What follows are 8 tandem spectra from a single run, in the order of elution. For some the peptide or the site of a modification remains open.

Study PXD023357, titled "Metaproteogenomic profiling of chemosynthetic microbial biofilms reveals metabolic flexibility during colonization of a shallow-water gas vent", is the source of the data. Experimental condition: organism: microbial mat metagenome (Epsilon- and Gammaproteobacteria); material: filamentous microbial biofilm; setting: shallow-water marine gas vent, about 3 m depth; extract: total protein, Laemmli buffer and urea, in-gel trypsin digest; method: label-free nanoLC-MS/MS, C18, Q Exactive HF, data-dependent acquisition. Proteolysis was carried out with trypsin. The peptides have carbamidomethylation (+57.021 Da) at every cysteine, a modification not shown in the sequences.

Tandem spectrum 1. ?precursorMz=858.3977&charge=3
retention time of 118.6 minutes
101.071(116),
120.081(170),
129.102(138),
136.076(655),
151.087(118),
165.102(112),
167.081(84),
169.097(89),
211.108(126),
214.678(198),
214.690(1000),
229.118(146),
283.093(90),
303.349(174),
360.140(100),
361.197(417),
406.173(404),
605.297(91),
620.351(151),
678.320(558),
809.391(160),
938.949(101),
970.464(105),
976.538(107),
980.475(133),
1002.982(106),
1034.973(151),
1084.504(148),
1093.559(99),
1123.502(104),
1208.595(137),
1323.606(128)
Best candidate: YNQVEM[+15.9949]LN[+0.9840]QIDDLSSKPNYER (0.65); or YNQVEM[+15.9949]LNQ[+0.9840]IDDLSSKPNYER (0.20); or another sequence or form (0.15)
The site of the modification is ambiguous.
Peak assignments, taking the likeliest candidate:
101.07  immonium Q
136.08  immonium Y
406.17  b3+
678.32  y5+
970.46  y16++
980.48  y8+
1002.98  y17-CH4SO++
1034.97  y17++
1084.50  y18++
1093.56  y9+
1208.60  y10+
1323.61  y11+

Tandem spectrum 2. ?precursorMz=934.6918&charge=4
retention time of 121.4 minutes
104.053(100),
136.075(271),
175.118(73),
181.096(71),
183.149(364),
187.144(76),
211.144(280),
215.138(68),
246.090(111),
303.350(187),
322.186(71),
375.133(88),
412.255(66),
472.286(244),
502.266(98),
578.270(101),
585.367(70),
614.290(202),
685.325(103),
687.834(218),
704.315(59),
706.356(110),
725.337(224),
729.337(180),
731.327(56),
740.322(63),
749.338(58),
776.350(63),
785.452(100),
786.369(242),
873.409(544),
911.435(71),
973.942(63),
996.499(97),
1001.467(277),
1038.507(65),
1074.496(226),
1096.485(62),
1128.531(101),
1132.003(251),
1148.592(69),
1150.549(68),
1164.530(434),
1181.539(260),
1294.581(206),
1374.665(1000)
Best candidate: MNEQTLAIHAGYEKDAQ[+0.9840]GTMAVPIYQSTAYEFR selected as M+1 (0.60); or MNEQ[+0.9840]TLAIHAGYEKDAQGTMAVPIYQSTAYEFR selected as M+1 (0.20); or MNEQTLAIHAGYEKDAQGTMAVPIYQSTAYEFR selected as M+2 (0.05)
A deamidated peptide is hard to tell from a heavier isotope of the unmodified one.
Peak assignments, taking the likeliest candidate:
104.05  immonium M
136.08  immonium Y
175.12  y1+
183.15  internal-PI-CO
187.14  internal-TL-CO
211.14  internal-PI
215.14  internal-TL
246.09  b2+
322.19  y2+
375.13  b3+
502.27  internal-PIYQ
614.29  y4+
685.33  y5+
687.83  y11++
786.37  y6+
873.41  y7+
1001.47  y8+
1038.51  b9+
1164.53  y9+
1374.67  y11+

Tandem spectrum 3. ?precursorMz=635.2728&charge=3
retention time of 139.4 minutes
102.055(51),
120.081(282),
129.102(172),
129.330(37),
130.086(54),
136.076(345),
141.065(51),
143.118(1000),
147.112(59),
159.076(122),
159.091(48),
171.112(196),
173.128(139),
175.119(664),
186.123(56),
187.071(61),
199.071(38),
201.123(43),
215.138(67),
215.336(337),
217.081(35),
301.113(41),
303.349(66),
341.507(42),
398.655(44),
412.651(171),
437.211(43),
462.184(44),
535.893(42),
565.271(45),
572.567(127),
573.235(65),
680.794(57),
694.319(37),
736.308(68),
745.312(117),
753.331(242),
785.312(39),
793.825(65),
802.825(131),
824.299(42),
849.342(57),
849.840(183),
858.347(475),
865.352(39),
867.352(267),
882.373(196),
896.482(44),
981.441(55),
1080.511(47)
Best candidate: GIEDELEVVEGMQFDR plus a calcium ion in place of two protons (+37.947 Da), site not determined (0.90)
Peak assignments:
102.06  immonium E
120.08  immonium F
143.12  a2+
159.08  internal-EG-CO
171.11  b2+
175.12  y1+
187.07  internal-EG
437.21  y3+
565.27  y4+
680.79  y11++
736.31  y6-NH3+
745.31  y12++
753.33  y6+
793.83  y13-H2O++
802.83  y13++
824.30  b7+
858.35  y14-H2O++
865.35  y7-NH3+
867.35  y14++
882.37  y7+
981.44  y8+
1080.51  y9+

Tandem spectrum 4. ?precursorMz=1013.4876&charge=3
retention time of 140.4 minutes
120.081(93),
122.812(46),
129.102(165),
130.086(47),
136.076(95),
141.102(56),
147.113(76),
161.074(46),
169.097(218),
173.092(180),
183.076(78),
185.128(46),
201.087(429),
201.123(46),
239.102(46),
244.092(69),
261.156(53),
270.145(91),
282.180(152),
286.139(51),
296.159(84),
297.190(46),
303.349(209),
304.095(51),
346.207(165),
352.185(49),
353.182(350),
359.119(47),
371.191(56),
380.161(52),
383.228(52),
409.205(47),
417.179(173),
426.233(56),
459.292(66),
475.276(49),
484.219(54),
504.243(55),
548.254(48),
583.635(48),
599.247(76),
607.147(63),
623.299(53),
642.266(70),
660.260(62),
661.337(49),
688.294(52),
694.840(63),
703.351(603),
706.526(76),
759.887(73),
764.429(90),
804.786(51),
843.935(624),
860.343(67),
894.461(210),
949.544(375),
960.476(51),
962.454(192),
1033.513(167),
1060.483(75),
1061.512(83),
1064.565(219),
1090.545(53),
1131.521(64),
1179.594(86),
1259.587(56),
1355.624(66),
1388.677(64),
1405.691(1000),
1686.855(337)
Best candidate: EALGMDAGDIFMTPALPEDN[+0.9840]GKGFTLAQK (0.99)
Chemical formula: C133H208N32O45S2; Mass error: -0.1 ppm; Backbone bonds with an ion: 16 of 28; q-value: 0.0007
Peak assignments:
120.08  immonium F
129.10  y1-H2O+
130.09  y1-NH3+
141.10  internal-PA-CO
147.11  y1+
169.10  internal-PA
173.09  a2+
183.08  b2-H2O+
185.13  internal-AL
201.09  b2+
244.09  internal-DAG
270.15  internal-TPA
282.18  internal-PAL
286.14  internal-GDI
296.16  b3-H2O+
304.10  internal-GMD
346.21  y3+
353.18  b4-H2O+
359.12  internal-DAGD
371.19  b4+
380.16  internal-FMT
383.23  internal-TPAL
417.18  internal-LGMD
459.29  y4+
475.28  y9++
484.22  b5-H2O+
599.25  b6-H2O+
623.30  internal-PALPED
642.27  internal-PEDN[+0.9840]GK
688.29  b7+
694.84  y13-NH3++
703.35  y13++
759.89  y14++
764.43  y7+
843.94  y16++
860.34  b9+
894.46  y17++
949.54  y9+
1033.51  y19++
1064.57  y10+
1179.59  y11+
1388.68  y13-NH3+
1405.69  y13+
1686.86  y16+

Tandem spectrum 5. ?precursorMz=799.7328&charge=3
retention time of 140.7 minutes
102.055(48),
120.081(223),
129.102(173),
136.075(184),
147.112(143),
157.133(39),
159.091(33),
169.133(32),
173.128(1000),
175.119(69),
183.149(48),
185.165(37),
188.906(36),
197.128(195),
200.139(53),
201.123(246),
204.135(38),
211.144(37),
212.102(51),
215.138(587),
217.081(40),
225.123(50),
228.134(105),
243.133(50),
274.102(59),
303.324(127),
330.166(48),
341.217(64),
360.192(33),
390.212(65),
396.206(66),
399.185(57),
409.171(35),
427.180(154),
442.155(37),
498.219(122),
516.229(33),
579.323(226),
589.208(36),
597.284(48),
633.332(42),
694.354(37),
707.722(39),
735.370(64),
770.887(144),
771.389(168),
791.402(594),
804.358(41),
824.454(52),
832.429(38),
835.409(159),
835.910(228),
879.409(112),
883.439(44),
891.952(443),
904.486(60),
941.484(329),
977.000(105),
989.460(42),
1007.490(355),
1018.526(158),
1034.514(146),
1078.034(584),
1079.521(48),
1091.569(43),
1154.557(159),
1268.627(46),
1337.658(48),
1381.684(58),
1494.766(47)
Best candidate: EISDAVIEAGASTINLPDTVGFR with a sodium ion in place of a proton (+21.982 Da); the site is not settled (0.90)
Peak assignments:
102.06  a1+
120.08  immonium F
173.13  internal-IS-CO
175.12  y1+
183.15  internal-LP-CO
200.14  internal-IN-CO
201.12  internal-IS
211.14  internal-LP
215.14  a2+
217.08  internal-DT
225.12  b2-H2O+
228.13  internal-IN
243.13  b2+
274.10  internal-SDA
330.17  b3+
341.22  internal-INL
396.21  y7++
427.18  b4-H2O+
498.22  b5-H2O+
516.23  b5+
579.32  y5+
597.28  b6-H2O+
694.35  y6+
791.40  y7+
835.41  y16++
835.91  y16++ M+1
879.41  b8+
883.44  y17-NH3++
891.95  y17++
904.49  y8+
941.48  y18++
977.00  y19++
989.46  b10-H2O+
1018.53  y9+
1034.51  y20++
1078.03  y21++

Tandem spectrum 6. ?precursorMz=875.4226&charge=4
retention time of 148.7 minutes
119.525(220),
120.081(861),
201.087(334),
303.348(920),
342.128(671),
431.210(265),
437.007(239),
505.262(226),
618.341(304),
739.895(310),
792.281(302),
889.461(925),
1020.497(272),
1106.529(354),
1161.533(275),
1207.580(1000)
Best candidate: EADPFILEPM[+15.9949]MKVEVEVPEDYMGDVIGDVSK selected as M+1 (0.25); or EADPFILEPMM[+15.9949]KVEVEVPEDYMGDVIGDVSK selected as M+1 (0.25); or another sequence or form (0.50)
The site of the modification is ambiguous.
Peak assignments, taking the likeliest candidate:
120.08  immonium F
201.09  b2+
342.13  internal-PED
431.21  y4-NH3+
505.26  y5+
618.34  y6+
889.46  y9+
1020.50  y10+
1161.53  y21-NH3++

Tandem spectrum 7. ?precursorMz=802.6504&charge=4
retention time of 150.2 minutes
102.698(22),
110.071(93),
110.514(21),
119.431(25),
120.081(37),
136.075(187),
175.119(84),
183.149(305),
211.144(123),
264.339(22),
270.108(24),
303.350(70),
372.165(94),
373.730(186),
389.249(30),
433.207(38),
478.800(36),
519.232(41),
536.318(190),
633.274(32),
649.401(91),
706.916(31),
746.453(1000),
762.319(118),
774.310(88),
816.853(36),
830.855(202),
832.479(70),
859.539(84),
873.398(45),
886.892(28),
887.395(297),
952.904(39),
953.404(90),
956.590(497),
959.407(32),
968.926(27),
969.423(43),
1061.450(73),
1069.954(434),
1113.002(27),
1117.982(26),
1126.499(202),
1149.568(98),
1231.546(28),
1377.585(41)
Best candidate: no reliable match

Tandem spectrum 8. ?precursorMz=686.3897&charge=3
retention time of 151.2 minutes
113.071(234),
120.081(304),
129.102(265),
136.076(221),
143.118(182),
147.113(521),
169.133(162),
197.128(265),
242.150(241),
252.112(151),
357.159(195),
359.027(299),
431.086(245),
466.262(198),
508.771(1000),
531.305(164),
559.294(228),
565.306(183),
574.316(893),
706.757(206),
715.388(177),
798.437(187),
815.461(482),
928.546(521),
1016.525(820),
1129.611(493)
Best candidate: [+26.0157]-LGPQHVGPFGLLQLAADGIK (0.35); or another sequence or form (0.65)
Peak assignments:
120.08  immonium F
129.10  y1-H2O+
147.11  y1+
169.13  a2+
197.13  b2+
242.15  internal-LQ
508.77  b10++
531.31  a5+
559.29  b5+
565.31  b11++
574.32  y6+
715.39  b7+
798.44  y8-NH3+
815.46  y8+
928.55  y9+
1016.53  b10+
1129.61  b11+